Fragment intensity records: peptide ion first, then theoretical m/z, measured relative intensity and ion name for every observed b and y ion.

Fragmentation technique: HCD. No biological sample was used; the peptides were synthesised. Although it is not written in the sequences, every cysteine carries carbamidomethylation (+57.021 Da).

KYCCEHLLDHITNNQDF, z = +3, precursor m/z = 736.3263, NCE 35
166.086|100 y1+
281.113|40 y2+
292.166|7 b2+
409.172|3 y3+
439.668|39 b6++
452.196|6 b3+
496.210|12 b7++
552.752|4 b8++
610.265|28 b9++
678.795|73 b10++
735.337|28 b11++
741.269|10 b5+
785.861|12 b12++
842.882|12 b13++
851.389|3 y7+
878.328|20 b6+
899.904|16 b14++
963.933|4 b15++
991.412|11 b7+
1021.446|4 b16++
1104.496|10 b8+
1219.523|21 b9+
1356.582|3 b10+

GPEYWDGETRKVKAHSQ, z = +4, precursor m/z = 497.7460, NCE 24
147.076|21 y1+
155.081|50 b2+
234.108|8 y2+
284.124|33 b3+
352.209|8 y9+++
414.230|38 y11+++
447.187|8 b4+
452.572|21 y12+++
514.599|54 y13+++
527.809|8 y9++
568.953|100 y14+++
585.625|8 b15+++
611.967|83 y15+++
614.636|8 b16+++
620.841|29 y11++
644.318|12 y16+++
678.355|33 y12++
771.395|21 y13++

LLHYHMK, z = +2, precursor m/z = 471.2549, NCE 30
147.113|21 y1+
227.175|9 b2+
278.153|18 y2+
332.682|4 b5++
358.171|100 y5++
364.234|18 b3+
414.713|33 y6++
415.212|39 y3+
527.298|5 b4+
578.276|36 y4+
715.334|51 y5+
795.397|4 b6+
828.419|11 y6+

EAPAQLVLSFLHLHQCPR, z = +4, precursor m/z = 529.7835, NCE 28
201.087|5 b2+
272.172|3 y2+
403.210|4 y9+++
405.706|2 y6++
432.221|12 y10+++
469.915|13 y11+++
474.235|16 y7++
497.235|7 b5+
502.938|4 y12+++
530.777|22 y8++
540.633|3 y13+++
560.261|8 y4+
583.319|1 y14+++
604.311|28 y9++
610.320|15 b6+
639.349|29 y16+++
647.827|99 y10++
697.320|14 y5+
704.369|100 y11++
709.388|6 b7+
753.904|26 y12++
810.446|20 y13++
874.475|7 y14++
909.993|5 y15++
947.463|6 y7+

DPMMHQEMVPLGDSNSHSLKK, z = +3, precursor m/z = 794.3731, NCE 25
147.113|6 y1+
213.087|2 b2+
275.208|2 y2+
344.127|8 b3+
435.168|6 b7++
450.749|9 y8++
475.168|4 b4+
475.324|4 y4+
500.688|17 b8++
508.262|2 y9++
536.773|10 y10++
550.222|10 b9++
593.315|3 y11++
598.748|6 b10++
612.227|5 b5+
612.383|3 y5+
641.841|100 y12++
691.375|7 y13++
699.415|2 y6+
740.285|3 b6+
756.896|2 y14++
813.458|3 y7+
821.417|4 y15++
869.328|8 b7+
885.446|8 y16++
900.490|5 y8+
953.976|24 y17++
997.414|2 b18++
1000.369|26 b8+
1015.517|5 y9+
1019.496|11 y18++
1053.956|2 b19++
1072.538|24 y10+
1085.016|5 y19++
1099.437|50 b9+
1118.003|5 b20++
1185.622|8 y11+
1282.675|37 y12+
1309.574|2 b11+
1381.743|1 y13+

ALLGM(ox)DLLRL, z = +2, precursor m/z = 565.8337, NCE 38
185.128|82 b2+
288.203|22 y2+
298.213|4 b3+
355.234|2 b4+
388.720|4 y6++
401.287|28 y3+
473.773|2 y8++
514.371|50 y4+
629.398|48 y5+
776.433|16 y6+
833.455|100 y7+
946.539|36 y8+

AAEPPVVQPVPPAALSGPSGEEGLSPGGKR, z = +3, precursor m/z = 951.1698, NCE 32
143.081|10 b2+
175.119|7 y1+
272.124|4 b3+
369.177|3 b4+
417.257|1 y4+
466.230|2 b5+
514.310|22 y5+
543.781|3 y11++
565.298|11 b6+
587.297|2 y12++
601.342|16 y6+
635.823|21 y13++
707.850|12 y15++
714.426|3 y7+
764.392|4 y16++
771.447|15 y8+
792.425|11 b8+
799.910|2 y17++
883.955|4 y19++
900.490|10 y9+
932.482|100 y20++
982.016|2 y21++
988.546|3 b10+
1029.532|4 y10+
1030.542|12 y22++
1086.554|21 y11+
1094.572|3 y23++
1144.106|2 y24++
1173.586|4 y12+
1242.166|3 y26++
1270.639|14 y13+
1290.693|4 y27++
1327.660|14 y14+
1414.692|15 y15+
1527.776|4 y16+
1598.813|2 y17+
1766.903|3 y19+
1863.956|8 y20+

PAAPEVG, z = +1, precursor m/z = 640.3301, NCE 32
169.097|34 b2+
175.108|5 y2+
240.134|37 b3+
304.150|5 y3+
337.187|6 b4+
401.203|100 y4+
466.230|25 b5+
472.240|18 y5+
565.298|15 b6+

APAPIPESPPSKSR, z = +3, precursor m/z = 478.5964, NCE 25
169.097|33 b2+
240.134|16 b3+
336.195|14 y6++
379.711|12 y7++
450.271|4 b5+
477.278|1 y4+
492.759|100 y9++
549.301|7 y10++
574.331|10 y5+
597.828|51 y11++
633.346|37 y12++
671.383|7 y6+
676.366|3 b7+
681.872|6 y13++
758.416|4 y7+
763.398|3 b8+
887.458|1 y8+
984.511|15 y9+

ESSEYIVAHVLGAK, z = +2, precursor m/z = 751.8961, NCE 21
147.113|10 y1+
217.082|8 b2+
218.150|4 y2+
275.171|23 y3+
304.114|6 b3+
388.255|13 y4+
433.157|23 b4+
487.324|7 y5+
535.821|13 y10++
596.220|26 b5+
600.343|15 y11++
624.383|32 y6+
643.859|35 y12++
687.375|35 y13++
695.420|65 y7+
709.304|31 b6+
794.488|100 y8+
808.372|18 b7+
879.409|12 b8+
907.572|63 y9+
1016.468|4 b9+
1070.636|49 y10+
1115.537|9 b10+
1199.678|11 y11+
1228.621|20 b11+
1285.642|4 b12+
1356.679|9 b13+

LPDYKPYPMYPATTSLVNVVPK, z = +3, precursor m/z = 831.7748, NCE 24
147.113|2 y1+
211.144|3 b2+
244.166|45 y2+
326.171|3 b3+
343.234|10 y3+
439.226|1 b7++
442.302|2 y4+
478.792|1 y9++
487.753|3 b8++
489.234|3 b4+
529.316|2 y10++
553.273|15 b9++
556.345|10 y5+
613.361|100 y12++
617.329|7 b5+
634.805|56 b10++
655.414|19 y6+
683.331|9 b11++
694.893|24 y13++
718.850|11 b12++
768.498|13 y7+
769.373|7 b13++
808.939|5 y15++
819.897|3 b14++
855.530|23 y8+
863.413|4 b15++
877.445|10 b7+
919.955|4 b16++
938.997|3 y17++
956.578|24 y9+
969.490|2 b17++
1026.511|4 b18++
1057.625|29 y10+
1076.045|7 b19++
1084.577|2 y19++
1105.539|23 b9+
1125.579|6 b20++
1128.662|15 y11+
1142.090|7 y20++
1190.616|5 y21++
1225.715|62 y12+
1268.602|65 b10+
1388.778|4 y13+
1436.692|3 b12+

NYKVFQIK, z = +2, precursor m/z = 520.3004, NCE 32
147.113|52 y1+
260.197|51 y2+
278.114|14 b2+
381.747|23 y6++
388.255|11 y3+
390.706|4 b6++
406.208|7 b3+
463.279|34 y7++
505.277|23 b4+
535.324|54 y4+
634.392|100 y5+
652.345|7 b5+
762.487|71 y6+
780.404|17 b6+
893.488|9 b7+
925.551|12 y7+

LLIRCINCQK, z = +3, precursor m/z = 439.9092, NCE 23
147.113|1 y1+
227.175|8 b2+
435.202|2 y3+
489.734|6 y7++
546.276|100 y8++
549.245|4 y4+
602.818|50 y9++
656.391|2 b5+

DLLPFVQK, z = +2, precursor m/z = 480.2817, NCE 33
147.113|7 y1+
229.118|66 b2+
275.171|16 y2+
309.684|16 y5++
342.202|3 b3+
366.226|3 y6++
374.240|20 y3+
521.308|12 y4+
618.361|100 y5+
731.445|22 y6+